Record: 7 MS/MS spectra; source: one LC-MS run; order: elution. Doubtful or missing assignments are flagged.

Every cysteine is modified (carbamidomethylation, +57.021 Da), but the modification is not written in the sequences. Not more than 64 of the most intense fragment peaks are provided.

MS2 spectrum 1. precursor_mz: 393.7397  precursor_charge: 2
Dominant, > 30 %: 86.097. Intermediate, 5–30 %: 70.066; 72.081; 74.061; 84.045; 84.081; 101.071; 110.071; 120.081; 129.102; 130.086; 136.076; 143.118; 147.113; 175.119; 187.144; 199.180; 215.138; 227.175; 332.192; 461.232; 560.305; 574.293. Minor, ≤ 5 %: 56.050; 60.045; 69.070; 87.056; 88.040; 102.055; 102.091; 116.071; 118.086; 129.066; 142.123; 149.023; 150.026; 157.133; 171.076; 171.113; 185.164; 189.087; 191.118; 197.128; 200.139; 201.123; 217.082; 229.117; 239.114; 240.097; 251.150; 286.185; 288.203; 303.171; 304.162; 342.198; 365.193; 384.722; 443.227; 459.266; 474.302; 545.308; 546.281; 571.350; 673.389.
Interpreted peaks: 147.113 y(1); 332.192 y(3); 461.232 y(4); 560.305 y(5); 673.389 y(6); 227.175 b(2); 129.102 y(1)-H2O; 130.086 y(1)-NH3; 443.227 y(4)-H2O; 199.180 a(2); 201.123 int(VE-CO); 229.117 int(VE); 72.081 imm(V); 84.045 imm(E-H2O); 84.081 imm(K-NH3); 86.097 imm(L/I); 101.071 imm(Q); 102.055 imm(E)
Ranking:
1. LLVEGQK [60%]
2. LIVENAK [25%]
3. other [15%]

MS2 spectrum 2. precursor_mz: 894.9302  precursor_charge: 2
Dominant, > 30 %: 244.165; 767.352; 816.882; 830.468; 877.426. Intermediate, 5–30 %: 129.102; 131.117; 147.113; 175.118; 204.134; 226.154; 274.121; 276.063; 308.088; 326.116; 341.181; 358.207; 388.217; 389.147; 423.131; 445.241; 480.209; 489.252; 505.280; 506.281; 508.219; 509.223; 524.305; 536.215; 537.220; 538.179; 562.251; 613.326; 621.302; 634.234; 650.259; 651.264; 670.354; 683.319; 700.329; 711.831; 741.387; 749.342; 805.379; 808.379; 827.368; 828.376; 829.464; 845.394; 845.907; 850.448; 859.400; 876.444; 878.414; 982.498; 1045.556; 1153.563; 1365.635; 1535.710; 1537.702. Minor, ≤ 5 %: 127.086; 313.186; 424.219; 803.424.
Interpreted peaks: 147.113 y(1); 1153.563 y(10); 850.448 b(7); 129.102 y(1)-H2O; 562.251 y(5)-NH3
Ranking:
1. MDIYILTVM[Oxidation]NPDGYK [40%]
2. M[Oxidation]YPVFYGESIEVNPK [15%]
3. other [45%]

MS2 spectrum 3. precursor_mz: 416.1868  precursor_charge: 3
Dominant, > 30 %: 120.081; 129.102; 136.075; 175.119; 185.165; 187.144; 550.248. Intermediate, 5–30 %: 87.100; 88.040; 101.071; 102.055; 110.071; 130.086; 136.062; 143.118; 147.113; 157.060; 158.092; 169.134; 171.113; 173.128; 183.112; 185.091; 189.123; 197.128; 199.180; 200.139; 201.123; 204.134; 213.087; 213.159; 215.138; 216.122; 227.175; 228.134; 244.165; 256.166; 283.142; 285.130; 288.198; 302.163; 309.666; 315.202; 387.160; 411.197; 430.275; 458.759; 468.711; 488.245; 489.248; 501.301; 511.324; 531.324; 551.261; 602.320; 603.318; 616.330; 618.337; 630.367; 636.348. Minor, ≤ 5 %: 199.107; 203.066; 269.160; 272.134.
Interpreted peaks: 175.119 y(1); 411.197 y(6)^2+; 468.711 y(7)^2+; 550.248 y(8)^2+; 158.092 y(1)-NH3; 272.134 y(2)-H2O; 283.142 a(2); 387.160 int(DRD); 88.040 imm(D); 120.081 imm(F); 136.075 imm(Y)
Ranking:
1. FYDRDPYDR [75%]
2. other [25%]

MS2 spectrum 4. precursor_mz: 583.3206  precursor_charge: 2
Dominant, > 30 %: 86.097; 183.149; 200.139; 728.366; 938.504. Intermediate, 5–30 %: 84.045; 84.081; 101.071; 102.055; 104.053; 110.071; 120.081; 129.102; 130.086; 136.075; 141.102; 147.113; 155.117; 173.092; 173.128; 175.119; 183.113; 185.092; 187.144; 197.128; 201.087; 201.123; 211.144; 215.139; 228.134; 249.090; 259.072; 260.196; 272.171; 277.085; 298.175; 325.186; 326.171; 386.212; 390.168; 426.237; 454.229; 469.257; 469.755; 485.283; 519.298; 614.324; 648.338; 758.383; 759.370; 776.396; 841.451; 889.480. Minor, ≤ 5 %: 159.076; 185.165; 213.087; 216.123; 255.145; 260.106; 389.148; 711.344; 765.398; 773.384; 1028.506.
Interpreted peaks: 175.119 y(1); 272.171 y(2); 614.324 y(6); 728.366 y(7); 841.451 y(8); 938.504 y(9); 469.755 y(9)^2+; 228.134 b(3); 325.186 b(4); 255.145 y(2)-NH3; 711.344 y(7)-NH3; 200.139 a(3); 183.149 int(PL-CO); 211.144 int(PL); 84.045 imm(E-H2O); 86.097 imm(L/I); 102.055 imm(E)
Ranking:
1. GLGPLNGEVGPR [45%]
2. GLPGLNGEVGPR [25%]
3. other [30%]
Probable co-eluting peptide: M[Oxidation]EIQEMQLK/2 at m/z 583.28, with 147.113 y(1); 260.196 y(2); 277.085 b(2); 390.168 b(3); 519.298 y(4); 648.338 y(5); 776.396 y(6); 889.480 y(7)

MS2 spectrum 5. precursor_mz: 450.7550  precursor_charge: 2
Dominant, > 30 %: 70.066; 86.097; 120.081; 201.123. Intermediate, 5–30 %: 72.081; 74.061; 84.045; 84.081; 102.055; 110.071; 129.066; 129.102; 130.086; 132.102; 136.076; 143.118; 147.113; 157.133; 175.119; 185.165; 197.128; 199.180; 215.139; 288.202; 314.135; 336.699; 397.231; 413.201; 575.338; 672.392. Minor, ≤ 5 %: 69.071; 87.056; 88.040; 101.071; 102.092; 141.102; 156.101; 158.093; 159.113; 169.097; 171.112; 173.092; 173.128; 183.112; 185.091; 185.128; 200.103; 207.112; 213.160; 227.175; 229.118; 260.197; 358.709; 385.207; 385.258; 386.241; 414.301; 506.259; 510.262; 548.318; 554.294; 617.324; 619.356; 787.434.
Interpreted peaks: 147.113 y(1); 260.197 y(2); 672.392 y(6); 336.699 y(6)^2+; 229.118 b(2); 413.201 b(4); 129.102 y(1)-H2O; 130.086 y(1)-NH3; 201.123 a(2); 385.207 a(4); 185.091 int(SP); 199.180 int(LL-CO); 227.175 int(LL); 314.135 int(ESP); 70.066 imm(P); 72.081 imm(V); 84.045 imm(E-H2O); 84.081 imm(K-NH3); 86.097 imm(L/I); 88.040 imm(D); 102.055 imm(E)
Ranking:
1. VESPDLLK [30%]
2. other [70%]

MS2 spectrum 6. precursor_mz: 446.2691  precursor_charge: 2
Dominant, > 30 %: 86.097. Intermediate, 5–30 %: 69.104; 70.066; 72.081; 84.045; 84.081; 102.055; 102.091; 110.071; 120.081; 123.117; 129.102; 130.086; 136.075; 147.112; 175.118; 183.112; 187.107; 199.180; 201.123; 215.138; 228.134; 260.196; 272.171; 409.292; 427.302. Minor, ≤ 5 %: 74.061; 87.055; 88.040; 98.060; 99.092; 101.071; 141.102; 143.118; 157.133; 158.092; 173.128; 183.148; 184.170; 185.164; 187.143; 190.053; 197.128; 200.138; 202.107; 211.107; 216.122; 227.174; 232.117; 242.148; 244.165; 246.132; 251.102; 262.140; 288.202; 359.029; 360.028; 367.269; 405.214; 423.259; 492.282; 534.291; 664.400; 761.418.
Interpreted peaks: 147.112 y(1); 260.196 y(2); 423.259 y(3); 664.400 y(5); 228.134 b(2); 129.102 y(1)-H2O; 130.086 y(1)-NH3; 534.291 y(4)-NH3; 761.418 y(6)-NH3; 211.107 b(2)-NH3; 200.138 a(2); 405.214 int(LQY); 84.045 imm(Q-NH3); 84.081 imm(K-NH3); 86.097 imm(L/I); 87.055 imm(N); 101.071 imm(Q); 136.075 imm(Y)
Ranking:
1. LNLQYLK [45%]
2. other [55%]

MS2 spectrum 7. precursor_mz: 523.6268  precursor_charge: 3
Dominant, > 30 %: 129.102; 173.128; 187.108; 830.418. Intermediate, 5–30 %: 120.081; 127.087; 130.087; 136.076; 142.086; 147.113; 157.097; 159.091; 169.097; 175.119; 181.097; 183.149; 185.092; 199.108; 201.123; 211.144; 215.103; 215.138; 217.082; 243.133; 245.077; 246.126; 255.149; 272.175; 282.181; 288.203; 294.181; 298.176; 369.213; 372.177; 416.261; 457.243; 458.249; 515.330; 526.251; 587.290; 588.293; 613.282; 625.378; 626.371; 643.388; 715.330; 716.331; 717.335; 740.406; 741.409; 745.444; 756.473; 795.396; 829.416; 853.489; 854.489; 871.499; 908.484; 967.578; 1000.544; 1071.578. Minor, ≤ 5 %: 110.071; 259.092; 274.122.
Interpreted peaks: none made
Ranking: none found

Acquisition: This one is from Danio rerio. Experimental condition: material: whole brain homogenate. The protein sample was treated with trypsin for digestion. Spectra were acquired on Q Exactive.